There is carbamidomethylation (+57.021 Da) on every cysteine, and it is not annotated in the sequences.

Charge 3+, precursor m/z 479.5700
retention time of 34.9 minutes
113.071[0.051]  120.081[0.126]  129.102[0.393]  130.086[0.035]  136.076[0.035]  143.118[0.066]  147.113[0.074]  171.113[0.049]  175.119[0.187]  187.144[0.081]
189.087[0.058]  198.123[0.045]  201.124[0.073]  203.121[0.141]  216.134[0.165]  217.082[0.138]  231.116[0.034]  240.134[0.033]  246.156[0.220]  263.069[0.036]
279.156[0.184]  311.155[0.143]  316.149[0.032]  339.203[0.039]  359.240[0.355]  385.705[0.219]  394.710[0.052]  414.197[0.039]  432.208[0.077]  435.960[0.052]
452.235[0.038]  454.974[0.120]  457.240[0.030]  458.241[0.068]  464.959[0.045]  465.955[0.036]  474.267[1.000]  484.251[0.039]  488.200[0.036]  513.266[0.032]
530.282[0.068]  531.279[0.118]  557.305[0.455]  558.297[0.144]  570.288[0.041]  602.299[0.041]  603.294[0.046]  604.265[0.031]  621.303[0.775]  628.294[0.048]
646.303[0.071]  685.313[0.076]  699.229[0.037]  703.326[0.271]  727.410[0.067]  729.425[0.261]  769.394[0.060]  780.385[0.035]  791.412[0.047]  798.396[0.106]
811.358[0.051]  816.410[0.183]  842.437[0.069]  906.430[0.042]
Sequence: SKSEVDGLM(ox)DLAR [very strong, 98%]
Mods: oxidation on M9 | Molecular formula: C58H101N17O23S | Monoisotopic mass: 1435.6977 Da | Precursor mass error: -6.6 ppm | Organism: Homo sapiens | Measured neutral mass: 1435.688 Da | Order not fixed by the main ion series: S1-K2, S3-E4
Assigned peaks:
113.071[0.051](?)  120.081[0.126](?)  129.102[0.393](?)  130.086[0.035](?)  136.076[0.035](?)  143.118[0.066](internal-GL-28)  147.113[0.074](?)  171.113[0.049](internal-GL)  175.119[0.187](y(1))  187.144[0.081](?)
189.087[0.058](internal-SE-28)  198.123[0.045](b(2)-18)  201.124[0.073](?)  203.121[0.141](?)  216.134[0.165](b(2))  217.082[0.138](internal-SE)  231.116[0.034](?)  240.134[0.033](?)  246.156[0.220](y(2))  263.069[0.036](internal-M(ox)D)
279.156[0.184](y(5)-64^2+)  311.155[0.143](y(5)^2+)  316.149[0.032](internal-SEV)  339.203[0.039](?)  359.240[0.355](y(3))  385.705[0.219](?)  394.710[0.052](?)  414.197[0.039](b(4)-18)  432.208[0.077](b(4))  435.960[0.052](?)
452.235[0.038](?)  454.974[0.120](?)  457.240[0.030](y(4)-17)  458.241[0.068](p-64^3+)  464.959[0.045](?)  465.955[0.036](?)  474.267[1.000](y(4))  484.251[0.039](?)  488.200[0.036](?)  513.266[0.032](b(5)-18)
530.282[0.068](?)  531.279[0.118](b(5))  557.305[0.455](y(5)-64)  558.297[0.144](?)  570.288[0.041](?)  602.299[0.041](?)  603.294[0.046](y(5)-18)  604.265[0.031](?)  621.303[0.775](y(5))  628.294[0.048](b(6)-18)
646.303[0.071](b(6))  685.313[0.076](b(7)-18)  699.229[0.037](?)  703.326[0.271](b(7))  727.410[0.067](y(7)-64)  729.425[0.261](?)  769.394[0.060](?)  780.385[0.035](?)  791.412[0.047](y(7))  798.396[0.106](b(8)-18)
811.358[0.051](?)  816.410[0.183](b(8))  842.437[0.069](y(8)-64)  906.430[0.042](y(8))

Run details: The sample originates from Homo sapiens. Digest: trypsin. Fragmentation was done with HCD.